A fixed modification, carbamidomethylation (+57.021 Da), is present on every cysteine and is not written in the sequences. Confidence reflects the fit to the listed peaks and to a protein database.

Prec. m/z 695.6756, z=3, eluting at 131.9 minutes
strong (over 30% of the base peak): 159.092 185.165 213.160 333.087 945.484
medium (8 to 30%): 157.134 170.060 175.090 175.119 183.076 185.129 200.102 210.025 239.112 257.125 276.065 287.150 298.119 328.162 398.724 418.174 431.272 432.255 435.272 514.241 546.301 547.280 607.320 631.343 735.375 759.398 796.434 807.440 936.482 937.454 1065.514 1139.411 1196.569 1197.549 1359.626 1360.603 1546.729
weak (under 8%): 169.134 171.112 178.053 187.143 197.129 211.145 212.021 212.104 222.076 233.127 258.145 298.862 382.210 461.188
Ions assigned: [(159.092, "imm(W)"), (185.165, "a2"), (213.160, "b2"), (258.145, "y2-H2O"), (328.162, "int(AQQ)"), (432.255, "y3"), (514.241, "int(AQQW)"), (547.280, "y4"), (807.440, "y6"), (936.482, "y7"), (1065.514, "y8"), (1196.569, "y9"), (1359.626, "y10")]
Ranked matches:
1. IVAQQWYMEELFDREK (prob. 99%)
Modified residues: none
Error: +0.6 ppm
Explained intensity: 40%
Backbone bonds with an ion: 8 of 15
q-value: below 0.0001
Source protein: Uncharacterized protein (LtaPh_0700700, A0A640K9E5)
Position in protein: 156-171
Species: Leishmania tarentolae
Precursor neutral mass: 2084.005 Da
Residues whose order the peaks leave open: I1-V2, A3-W6, L11-F12, R14-K16

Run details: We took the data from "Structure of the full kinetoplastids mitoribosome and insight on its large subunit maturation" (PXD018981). The study covers Leishmania tarentolae and Trypanosoma cruzi cruzi. Cleaved with trypsin. Data acquired on Q Exactive.